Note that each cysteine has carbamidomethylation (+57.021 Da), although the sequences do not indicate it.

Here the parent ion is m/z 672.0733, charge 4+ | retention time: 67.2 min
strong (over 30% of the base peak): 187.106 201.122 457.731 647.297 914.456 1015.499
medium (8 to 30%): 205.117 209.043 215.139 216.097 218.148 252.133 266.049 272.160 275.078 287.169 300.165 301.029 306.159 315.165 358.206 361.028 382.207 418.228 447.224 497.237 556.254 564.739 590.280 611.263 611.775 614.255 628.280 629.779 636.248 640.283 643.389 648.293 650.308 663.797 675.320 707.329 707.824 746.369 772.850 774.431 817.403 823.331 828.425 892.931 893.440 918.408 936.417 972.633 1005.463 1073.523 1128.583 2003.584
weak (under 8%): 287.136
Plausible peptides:
1. VATPANWKDGEDCIITPAVNDAEAK: good, 90%
Modifications: only the fixed ones
Theoretical neutral mass: 2684.2752 Da
Precursor mass error: -4.1 ppm
Explained intensity: 36%
Protein match: Peroxiredoxin (bcp3, A0A0K2GCR5)
Location: 165-189
Organism: Nitrospira moscoviensis
Stretches of unproven order: V1-T3, P4-I14, N20-D21, A22-E23, A24-K25
Peak annotations: y2-NH3 (201.122); y2 (218.148); b3 (272.160); internal PAVN (382.207); y4 (418.228); y9^2 (457.731); internal PAVND (497.237); y6 (647.297); y7 (746.369); y8 (817.403); y9 (914.456); y10 (1015.499); y11 (1128.583)

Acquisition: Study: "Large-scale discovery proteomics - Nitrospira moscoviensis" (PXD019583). The sample under study is from Nitrospira moscoviensis. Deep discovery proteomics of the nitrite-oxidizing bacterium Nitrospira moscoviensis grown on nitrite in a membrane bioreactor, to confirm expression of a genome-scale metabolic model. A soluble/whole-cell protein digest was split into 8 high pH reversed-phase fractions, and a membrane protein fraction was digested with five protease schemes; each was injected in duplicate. Sample conditions: run type: fraction series; strain: M-1; genome: NZ_CP011801.1; material: cells; medium: NOB mineral salts medium with nitrite; setting: membrane bioreactor, steady state; extract: soluble protein fraction, high pH reversed-phase fractionated; fraction: high pH fraction 4. Proteolytic enzyme: trypsin. Acquired on Q Exactive.